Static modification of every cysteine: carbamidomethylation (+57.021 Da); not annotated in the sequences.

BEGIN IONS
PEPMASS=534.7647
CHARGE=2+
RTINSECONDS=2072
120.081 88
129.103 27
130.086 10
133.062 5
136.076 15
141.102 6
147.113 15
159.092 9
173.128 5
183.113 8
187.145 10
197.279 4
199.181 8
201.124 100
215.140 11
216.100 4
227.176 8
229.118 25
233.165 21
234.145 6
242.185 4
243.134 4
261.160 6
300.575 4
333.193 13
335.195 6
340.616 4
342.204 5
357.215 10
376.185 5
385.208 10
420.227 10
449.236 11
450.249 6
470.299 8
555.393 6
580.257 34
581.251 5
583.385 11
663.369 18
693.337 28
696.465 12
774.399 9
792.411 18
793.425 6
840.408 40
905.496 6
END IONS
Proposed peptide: DLFICSWK
Confidence in the match: 0.99
PTMs: only the fixed ones; Molecular formula: C50H73N11O13S; Precursor mass error: +3.6 ppm; Matched intensity: 63%; Precursor neutral mass: 1067.515 Da
Fragment assignments: 120.081 = Imm-F, 129.103 = y(1)-H2O, 130.086 = y(1)-NH3, 147.113 = y(1), 159.092 = Imm-W, 201.124 = a(2), 229.118 = b(2), 233.165 = int(LF-CO), 261.160 = int(LF), 333.193 = y(2), 376.185 = b(3), 420.227 = y(3), 580.257 = y(4), 693.337 = y(5), 840.408 = y(6)

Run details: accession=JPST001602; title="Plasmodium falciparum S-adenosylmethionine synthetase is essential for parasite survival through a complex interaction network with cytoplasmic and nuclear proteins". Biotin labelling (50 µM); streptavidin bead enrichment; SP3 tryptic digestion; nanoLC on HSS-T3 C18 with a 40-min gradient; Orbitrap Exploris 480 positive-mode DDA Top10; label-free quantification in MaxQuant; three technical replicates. The sample: organism: Plasmodium falciparum; strain: NF54; extract: streptavidin pull-down of biotinylated proteins; method: nanoLC-MS/MS Orbitrap Exploris 480 DDA positive mode. Digested with trypsin. How were the ions fragmented? By HCD.